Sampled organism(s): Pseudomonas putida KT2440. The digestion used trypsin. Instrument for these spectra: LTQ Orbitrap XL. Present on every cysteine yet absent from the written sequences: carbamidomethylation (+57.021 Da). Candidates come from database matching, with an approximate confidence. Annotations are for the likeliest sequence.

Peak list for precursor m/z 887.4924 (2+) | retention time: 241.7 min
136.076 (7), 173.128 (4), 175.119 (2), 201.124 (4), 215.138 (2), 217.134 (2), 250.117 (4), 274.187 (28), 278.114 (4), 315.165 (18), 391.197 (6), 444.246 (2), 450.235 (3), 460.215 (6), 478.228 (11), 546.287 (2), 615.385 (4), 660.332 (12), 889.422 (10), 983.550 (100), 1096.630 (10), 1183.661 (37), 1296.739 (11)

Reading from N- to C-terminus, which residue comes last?
That is arginine (R).

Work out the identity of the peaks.
136.076	imm Y
173.128	a2
175.119	y1
201.124	b2
250.117	int(NY-CO)
274.187	y2
278.114	int(NY)
315.165	b3
391.197	int(LNY)
450.235	a4
460.215	b4-H2O
478.228	b4
615.385	y5
660.332	b6-H2O
983.550	y9
1096.630	y10
1183.661	y11
1296.739	y12

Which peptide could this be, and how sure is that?
SLNYLSLPGVDLLDVR
How sure: secure, 99%